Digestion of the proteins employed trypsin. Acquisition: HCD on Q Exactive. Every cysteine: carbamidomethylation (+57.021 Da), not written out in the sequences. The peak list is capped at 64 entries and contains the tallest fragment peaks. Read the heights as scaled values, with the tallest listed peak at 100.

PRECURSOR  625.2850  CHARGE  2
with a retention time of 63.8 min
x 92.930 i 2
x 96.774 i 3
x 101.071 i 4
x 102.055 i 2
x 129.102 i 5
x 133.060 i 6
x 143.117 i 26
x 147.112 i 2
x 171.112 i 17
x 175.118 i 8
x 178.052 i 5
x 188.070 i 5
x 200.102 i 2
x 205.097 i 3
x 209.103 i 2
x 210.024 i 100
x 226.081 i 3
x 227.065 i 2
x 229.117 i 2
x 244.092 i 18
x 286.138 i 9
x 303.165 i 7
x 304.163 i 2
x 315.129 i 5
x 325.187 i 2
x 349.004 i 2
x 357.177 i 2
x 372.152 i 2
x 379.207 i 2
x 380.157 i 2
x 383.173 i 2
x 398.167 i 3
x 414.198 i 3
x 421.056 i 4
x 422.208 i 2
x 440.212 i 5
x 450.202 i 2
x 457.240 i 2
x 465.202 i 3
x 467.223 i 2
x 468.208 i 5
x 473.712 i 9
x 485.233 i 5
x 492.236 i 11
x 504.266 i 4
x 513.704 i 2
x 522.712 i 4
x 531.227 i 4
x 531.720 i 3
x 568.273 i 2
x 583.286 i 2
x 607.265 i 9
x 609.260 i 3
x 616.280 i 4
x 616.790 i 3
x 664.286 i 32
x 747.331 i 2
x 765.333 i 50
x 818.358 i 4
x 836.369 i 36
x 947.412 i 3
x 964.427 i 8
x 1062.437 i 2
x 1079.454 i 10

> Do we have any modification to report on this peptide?
No modification to report.

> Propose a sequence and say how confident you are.
GLDQATGDSTER
Probability: 99%

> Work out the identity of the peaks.
175.12 -> y1 +R | 304.16 -> y2 +E | 492.24 -> y4 +ST | 607.27 -> y5 +D | 664.29 -> y6 +G | 765.33 -> y7 +T | 383.17 -> y7(2+) | 836.37 -> y8 +A | 964.43 -> y9 +Q | 1079.45 -> y10 +D | 171.11 -> b2 +GL | 286.14 -> b3 +D | 414.20 -> b4 +Q | 485.23 -> b5 +A | 818.36 -> y8-H2O | 473.71 -> y9-H2O(2+) | 1062.44 -> y10-NH3 | 531.23 -> y10-H2O(2+) | 531.72 -> y10-NH3(2+) | 467.22 -> b5-H2O | 468.21 -> b5-NH3 | 568.27 -> b6-H2O | 143.12 -> a2 | 457.24 -> a5 | 616.28 -> parent-H2O(2+) | 200.10 -> internal QA | 229.12 -> internal LD | 244.09 -> internal DQ | 315.13 -> internal DQA | 357.18 -> internal LDQ | 101.07 -> immonium Q | 102.06 -> immonium E

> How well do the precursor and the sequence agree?
Using the theoretical m/z of 625.2864, one obtains an error of -2.2 ppm.

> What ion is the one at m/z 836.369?
The signal at m/z 836.369 is annotated y8: the last 8 residues (ATGDSTER), charge 1+.

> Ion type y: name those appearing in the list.
y1, y2, y4, y5, y6, y7, y8, y9 and y10.